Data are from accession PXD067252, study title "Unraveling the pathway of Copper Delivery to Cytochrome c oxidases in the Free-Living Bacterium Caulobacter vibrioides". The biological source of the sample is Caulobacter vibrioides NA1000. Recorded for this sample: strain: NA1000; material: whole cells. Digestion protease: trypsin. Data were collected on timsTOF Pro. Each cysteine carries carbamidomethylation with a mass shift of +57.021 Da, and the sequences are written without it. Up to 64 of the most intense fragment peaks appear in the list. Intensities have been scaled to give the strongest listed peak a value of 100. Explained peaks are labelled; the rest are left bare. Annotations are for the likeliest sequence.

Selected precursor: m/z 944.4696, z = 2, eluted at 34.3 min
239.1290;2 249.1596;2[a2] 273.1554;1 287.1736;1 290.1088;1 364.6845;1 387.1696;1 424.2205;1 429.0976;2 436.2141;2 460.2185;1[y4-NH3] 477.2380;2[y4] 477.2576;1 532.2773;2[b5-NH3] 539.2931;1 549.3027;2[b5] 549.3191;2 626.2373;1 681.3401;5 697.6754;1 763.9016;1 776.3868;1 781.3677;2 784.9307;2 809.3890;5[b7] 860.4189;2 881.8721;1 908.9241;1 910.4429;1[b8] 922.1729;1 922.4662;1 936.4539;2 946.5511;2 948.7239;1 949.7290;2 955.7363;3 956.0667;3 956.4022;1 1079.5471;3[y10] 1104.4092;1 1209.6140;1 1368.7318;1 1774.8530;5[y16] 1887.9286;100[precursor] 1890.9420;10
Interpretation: IYSGKMETGMSLLNSTR
Confidence in the match: high, 90%
Close rivals: none close
Modifications: none
Elemental formula: C79H134N22O27S2
Theoretical neutral mass: 1886.9230 Da
Precursor mass error: +0.9 ppm
Explained intensity: 65%
Cleavages seen: 5 of 16
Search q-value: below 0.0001
Protein match: Elongation factor G (fusA, B8H414)
Protein's organism: Caulobacter vibrioides
Measured neutral mass: 1886.925 Da
Residues whose order the peaks leave open: Y2-K5, M6-E7, G9-L13, N14-R17